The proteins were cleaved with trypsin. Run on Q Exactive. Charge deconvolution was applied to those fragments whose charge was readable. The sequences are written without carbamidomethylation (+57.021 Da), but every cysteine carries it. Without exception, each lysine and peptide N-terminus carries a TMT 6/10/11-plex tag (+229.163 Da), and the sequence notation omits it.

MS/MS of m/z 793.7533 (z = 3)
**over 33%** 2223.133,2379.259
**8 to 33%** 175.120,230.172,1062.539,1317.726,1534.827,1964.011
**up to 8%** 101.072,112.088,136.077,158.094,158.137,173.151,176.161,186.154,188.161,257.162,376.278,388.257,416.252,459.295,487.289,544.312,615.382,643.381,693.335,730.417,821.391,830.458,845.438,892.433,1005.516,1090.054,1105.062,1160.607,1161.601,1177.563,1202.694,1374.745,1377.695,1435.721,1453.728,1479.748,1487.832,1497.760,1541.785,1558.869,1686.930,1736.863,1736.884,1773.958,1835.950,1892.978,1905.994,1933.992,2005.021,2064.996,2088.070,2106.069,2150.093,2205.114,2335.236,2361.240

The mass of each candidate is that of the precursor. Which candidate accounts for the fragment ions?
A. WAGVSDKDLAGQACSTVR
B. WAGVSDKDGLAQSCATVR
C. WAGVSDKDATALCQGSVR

B, WAGVSDKDGLAQSCATVR. Number of matched b and y ions: 23 for A, 28 for B and 18 for C.

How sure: 0.99
Labelled peaks: y1 175.120; y6 693.335; y7 821.391; y8 892.433; y9 1005.516; y10 1062.539; y11 1177.563; y12 1534.827; y14 1736.884; y15 1835.950; y16 1892.978; y17 1964.011; b1 416.252; b2 487.289; b3 544.312; b4 643.381; b5 730.417; b6 845.438; b7 1202.694; b8 1317.726; b9 1374.745; b10 1487.832; b11 1558.869; b12 1686.930; b13 1773.958; b14 1933.992; b15 2005.021; b16 2106.069; y1-NH3 158.094; y2-NH3 257.162; b16-H2O 2088.070; a1 388.257; a2 459.295; a4 615.382; a14 1905.994; precursor 2379.259; immonium Q 101.072; immonium R-NH3 112.088; intact tag 230.172